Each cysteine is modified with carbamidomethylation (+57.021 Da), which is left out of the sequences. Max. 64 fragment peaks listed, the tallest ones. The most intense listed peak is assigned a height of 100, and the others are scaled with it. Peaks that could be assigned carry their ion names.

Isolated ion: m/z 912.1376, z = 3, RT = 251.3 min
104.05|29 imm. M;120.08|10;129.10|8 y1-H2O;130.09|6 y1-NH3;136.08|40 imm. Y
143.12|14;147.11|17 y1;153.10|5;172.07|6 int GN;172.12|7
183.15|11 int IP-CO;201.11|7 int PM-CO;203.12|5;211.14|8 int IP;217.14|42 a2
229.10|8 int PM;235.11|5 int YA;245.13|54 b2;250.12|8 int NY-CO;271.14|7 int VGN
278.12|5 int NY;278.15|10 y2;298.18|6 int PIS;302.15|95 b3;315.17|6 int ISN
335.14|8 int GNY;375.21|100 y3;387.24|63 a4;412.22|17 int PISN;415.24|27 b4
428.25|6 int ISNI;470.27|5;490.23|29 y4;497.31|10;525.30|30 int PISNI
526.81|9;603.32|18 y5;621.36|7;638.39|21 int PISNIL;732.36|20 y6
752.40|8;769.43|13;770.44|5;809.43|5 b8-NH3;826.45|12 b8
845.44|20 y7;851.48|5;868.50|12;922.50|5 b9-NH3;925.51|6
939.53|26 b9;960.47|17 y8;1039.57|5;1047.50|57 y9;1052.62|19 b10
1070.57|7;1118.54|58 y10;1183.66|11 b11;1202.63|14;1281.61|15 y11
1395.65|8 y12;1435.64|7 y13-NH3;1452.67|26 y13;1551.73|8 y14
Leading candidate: MLGIPISNILMVGNYASDLELDPMK
Conf.: 99%
Mods: none
Precursor mass error: +4.3 ppm
Intensity explained: 87%
Cleavages seen: 20 of 24
Protein: Interferon-induced protein 44-like (IFI44L, Q53G44)
Position in protein: 390-414
Measured neutral mass: 2733.391 Da
Residues whose order the peaks leave open: M1-L2, P5-N8

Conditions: The sample originates from Homo sapiens. Conditions of this sample: material: cell line; strain: KURAMOCHI. Digestion protease: trypsin. The fragments were produced by HCD.